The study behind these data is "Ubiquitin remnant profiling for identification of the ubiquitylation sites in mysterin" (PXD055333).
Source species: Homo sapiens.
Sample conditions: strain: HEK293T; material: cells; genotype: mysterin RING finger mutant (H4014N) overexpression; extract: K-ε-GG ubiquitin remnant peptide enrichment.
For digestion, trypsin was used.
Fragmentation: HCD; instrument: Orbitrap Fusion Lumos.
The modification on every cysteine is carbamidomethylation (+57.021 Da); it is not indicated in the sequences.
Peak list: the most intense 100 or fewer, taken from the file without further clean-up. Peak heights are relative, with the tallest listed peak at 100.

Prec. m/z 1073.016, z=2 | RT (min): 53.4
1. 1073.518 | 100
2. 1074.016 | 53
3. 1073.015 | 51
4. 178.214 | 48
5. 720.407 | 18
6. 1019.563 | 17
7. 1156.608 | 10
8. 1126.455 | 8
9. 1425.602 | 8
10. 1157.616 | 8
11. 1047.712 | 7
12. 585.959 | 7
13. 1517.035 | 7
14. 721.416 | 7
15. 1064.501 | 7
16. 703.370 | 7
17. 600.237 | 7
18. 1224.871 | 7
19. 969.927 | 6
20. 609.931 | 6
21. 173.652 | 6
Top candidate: (+42.01)-SEGDSVGESVHGK(+114.04)PSVVYR [60%]
Peak annotations:
703.370 y6-NH3
720.407 y6
721.416 y6 isotope
1019.563 y8
1064.501 parent-NH3 2+
1126.455 b11
1156.608 y9
1157.616 y9 isotope
1425.602 b13